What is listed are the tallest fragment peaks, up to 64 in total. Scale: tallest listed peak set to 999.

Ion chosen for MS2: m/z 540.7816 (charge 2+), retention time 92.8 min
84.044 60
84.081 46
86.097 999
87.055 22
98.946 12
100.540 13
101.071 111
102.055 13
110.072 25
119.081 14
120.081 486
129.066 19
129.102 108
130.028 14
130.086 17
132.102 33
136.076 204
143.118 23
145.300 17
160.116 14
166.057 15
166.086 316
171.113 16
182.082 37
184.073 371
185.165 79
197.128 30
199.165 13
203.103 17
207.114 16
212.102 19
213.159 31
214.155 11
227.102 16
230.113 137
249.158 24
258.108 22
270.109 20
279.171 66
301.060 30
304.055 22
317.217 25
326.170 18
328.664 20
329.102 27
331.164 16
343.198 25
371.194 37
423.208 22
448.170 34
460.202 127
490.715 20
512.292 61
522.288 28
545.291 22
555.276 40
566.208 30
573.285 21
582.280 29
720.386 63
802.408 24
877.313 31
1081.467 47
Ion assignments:
y1 +F: 166.086
y2 +L: 279.171
b2 +TT: 203.103
b3 +Q: 331.164
b4 +E: 460.202
b5 +I: 573.285
b7 +TQ: 802.408
b5-H2O: 555.276
a5: 545.291
int TQ-H2O: 212.102
int TQ: 230.113
int QE: 258.108
int ITQ: 343.198
int QEI: 371.194
immonium E-H2O: 84.044
immonium L/I: 86.097
immonium Q: 101.071
immonium E: 102.055
immonium F: 120.081
Possible sequences:
* TTQEITQLF | 99%
PTMs: none; Formula: C48H77N11O17; Calculated monoisotopic mass: 1079.5499 Da; Precursor error: -1.1 ppm; Protein: Syntaxin-16 (STX16, O14662); Protein positions: 125-133; Taxon: Homo sapiens; Stretches of unproven order: T6-Q7

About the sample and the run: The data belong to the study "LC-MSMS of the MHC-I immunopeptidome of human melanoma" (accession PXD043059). Taxon: Homo sapiens. Sample details: extract: MHC class I immunoprecipitated peptides. These peptides were analyzed without prior protease digestion. Measured on orbitrap.